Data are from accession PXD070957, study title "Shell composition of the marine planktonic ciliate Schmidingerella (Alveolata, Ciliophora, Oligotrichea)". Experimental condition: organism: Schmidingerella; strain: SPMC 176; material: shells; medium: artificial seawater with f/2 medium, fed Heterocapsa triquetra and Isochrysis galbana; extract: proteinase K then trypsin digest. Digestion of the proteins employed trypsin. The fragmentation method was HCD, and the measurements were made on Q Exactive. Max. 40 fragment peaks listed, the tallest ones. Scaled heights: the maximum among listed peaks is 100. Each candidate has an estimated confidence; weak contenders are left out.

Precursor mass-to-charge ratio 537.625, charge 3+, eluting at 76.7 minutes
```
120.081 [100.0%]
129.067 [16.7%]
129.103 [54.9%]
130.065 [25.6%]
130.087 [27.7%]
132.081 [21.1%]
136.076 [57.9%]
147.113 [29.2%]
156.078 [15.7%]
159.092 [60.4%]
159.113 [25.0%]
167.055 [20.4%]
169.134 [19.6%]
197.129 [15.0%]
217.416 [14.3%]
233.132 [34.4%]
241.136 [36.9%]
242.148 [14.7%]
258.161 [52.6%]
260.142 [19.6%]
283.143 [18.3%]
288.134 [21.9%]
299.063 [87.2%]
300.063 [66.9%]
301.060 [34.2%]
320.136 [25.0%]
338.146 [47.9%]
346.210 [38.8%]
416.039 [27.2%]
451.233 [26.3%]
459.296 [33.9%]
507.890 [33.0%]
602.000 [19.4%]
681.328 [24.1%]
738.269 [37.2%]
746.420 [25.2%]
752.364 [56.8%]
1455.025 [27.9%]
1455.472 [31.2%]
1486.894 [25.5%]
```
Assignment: EAHITEALTWLAQK [very strong]
PTMs: none
Formula: C73H115N19O22
Theoretical neutral mass: 1609.8464 Da
Share of listed intensity explained: 33%
Bonds covered: 8 of 13
Specificity: one end was not made by the enzyme
Peak assignments:
147.113: y1
346.210: y3
459.296: y4
746.420: y6
338.146: b3
451.233: b4
681.328: b6
752.364: b7
129.103: y1-H2O
130.087: y1-NH3
320.136: b3-H2O
159.092: imm W